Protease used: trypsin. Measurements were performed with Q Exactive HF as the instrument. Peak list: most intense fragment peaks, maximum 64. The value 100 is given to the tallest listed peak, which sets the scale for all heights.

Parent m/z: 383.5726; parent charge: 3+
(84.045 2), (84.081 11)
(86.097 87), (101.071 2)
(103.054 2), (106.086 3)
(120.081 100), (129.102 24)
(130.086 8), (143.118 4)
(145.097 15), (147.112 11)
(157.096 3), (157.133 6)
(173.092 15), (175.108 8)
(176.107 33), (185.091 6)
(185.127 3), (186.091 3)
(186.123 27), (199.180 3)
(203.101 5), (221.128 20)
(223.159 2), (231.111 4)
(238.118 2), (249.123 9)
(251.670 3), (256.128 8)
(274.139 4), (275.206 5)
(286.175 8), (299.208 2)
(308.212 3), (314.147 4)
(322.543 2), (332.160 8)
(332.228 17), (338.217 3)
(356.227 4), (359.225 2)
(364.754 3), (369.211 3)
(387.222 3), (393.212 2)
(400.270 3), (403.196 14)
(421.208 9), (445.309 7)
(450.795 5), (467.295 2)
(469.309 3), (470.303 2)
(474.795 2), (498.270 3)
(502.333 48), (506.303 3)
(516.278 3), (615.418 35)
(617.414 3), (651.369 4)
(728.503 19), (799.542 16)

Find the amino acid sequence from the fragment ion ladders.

The precursor at m/z 383.5726, charge 3+, has a neutral mass of 1147.696 Da.

The y ladder begins at 19.018 (water plus a proton) and is read from the C-terminus:
y1 147.112: +128.094 = K
y2 275.206: +128.094 = K
y3 332.228: +57.022 = G
y4 445.309: +113.081 = L/I
y5 502.333: +57.024 = G
y6 615.418: +113.085 = L/I
y7 728.503: +113.085 = L/I
y8 799.542: +71.039 = A
Step from the final y ion to the whole peptide (MH+): 349.16 = a mass that would fit W + Y

b-ion ladder, read starting at the N-terminus, from a single proton (1.007):
b2 249.123: +248.116 = a mass that would fit F + T
b4 421.208: +172.085 = a mass that would fit A + T

Joining the ladders at b 249.123 and y 799.542: 101.05 = T

From these steps alone: [248.116]TALLGLGKK. I and L are not distinguished.

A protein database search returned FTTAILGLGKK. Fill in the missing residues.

248.116: FT, 248.116 by calculation
Its calculated mass is 1147.696 Da, and the precursor gives 1147.696.

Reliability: confident, 99%
Ions assigned: imm K-NH3 = 84.081, imm L/I = 86.097, imm F = 120.081, y1-H2O = 129.102, y1-NH3 = 130.086, TA-CO internal = 145.097, y1 = 147.112, AI-CO internal = 157.133, TA internal = 173.092, TT-CO internal = 175.108, TT-H2O internal = 185.091, AI internal = 185.127, GK internal = 186.123, TT internal = 203.101, a2 = 221.128, y4++ = 223.159, b2-H2O = 231.111, b2 = 249.123, y5++ = 251.670, TTA-H2O internal = 256.128, TTA internal = 274.139, y2 = 275.206, TAI internal = 286.175, LGK internal = 299.208, y6++ = 308.212, b3-H2O = 332.160, y3 = 332.228, GLGK internal = 356.227, y7++ = 364.754, TTAI internal = 387.222, a4 = 393.212, y8++ = 400.270, b4-H2O = 403.196, b4 = 421.208, y4 = 445.309, y9++ = 450.795, y5 = 502.333, b5-H2O = 516.278, y6 = 615.418, y7 = 728.503, y8 = 799.542